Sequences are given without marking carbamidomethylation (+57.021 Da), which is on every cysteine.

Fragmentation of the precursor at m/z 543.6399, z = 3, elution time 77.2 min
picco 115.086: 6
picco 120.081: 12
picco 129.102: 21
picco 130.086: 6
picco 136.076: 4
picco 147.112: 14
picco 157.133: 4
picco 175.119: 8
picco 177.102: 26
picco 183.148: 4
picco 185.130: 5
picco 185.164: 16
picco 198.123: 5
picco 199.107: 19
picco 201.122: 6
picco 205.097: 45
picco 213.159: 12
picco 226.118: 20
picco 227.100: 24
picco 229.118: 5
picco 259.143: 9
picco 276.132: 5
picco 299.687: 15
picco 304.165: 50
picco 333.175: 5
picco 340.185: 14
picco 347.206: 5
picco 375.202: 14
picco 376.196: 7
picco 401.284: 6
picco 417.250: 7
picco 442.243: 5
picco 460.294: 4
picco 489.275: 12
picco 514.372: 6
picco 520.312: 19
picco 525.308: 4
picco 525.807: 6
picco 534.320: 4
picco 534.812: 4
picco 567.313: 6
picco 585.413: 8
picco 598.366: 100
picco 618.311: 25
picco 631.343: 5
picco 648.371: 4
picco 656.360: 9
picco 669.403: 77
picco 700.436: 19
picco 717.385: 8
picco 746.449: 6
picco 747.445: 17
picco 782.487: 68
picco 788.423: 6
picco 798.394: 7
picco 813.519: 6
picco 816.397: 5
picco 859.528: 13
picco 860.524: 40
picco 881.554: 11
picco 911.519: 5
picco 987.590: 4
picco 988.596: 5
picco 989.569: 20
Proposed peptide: FRGQEPTIDALLIR (90%)
Monoisotopic mass: 1627.9046 Da | Error: -4.1 ppm | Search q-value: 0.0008 | Neutral mass: 1627.898 Da | Stretches of unproven order: F1-E5, P6-T7
Ions assigned: 175.119 (y1 +R) | 401.284 (y3 +LI) | 514.372 (y4 +L) | 585.413 (y5 +A) | 700.436 (y6 +D) | 813.519 (y7 +I) | 618.311 (b5) | 816.397 (b7 +PT) | 798.394 (b7-H2O) | 120.081 (immonium F)
Probable second peptide in the scan: GFVIAPIVNR, charge 2, m/z 543.33; its peaks: 205.097 (b2) | 304.165 (b3) | 417.250 (b4) | 598.366 (y5) | 669.403 (y6) | 782.487 (y7) | 881.554 (y8)

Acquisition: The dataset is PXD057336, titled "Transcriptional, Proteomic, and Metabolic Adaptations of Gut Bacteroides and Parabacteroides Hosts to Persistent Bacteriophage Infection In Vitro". Enzyme used for proteolysis: trypsin. The instrument was Orbitrap Exploris 480, and the fragmentation method was HCD.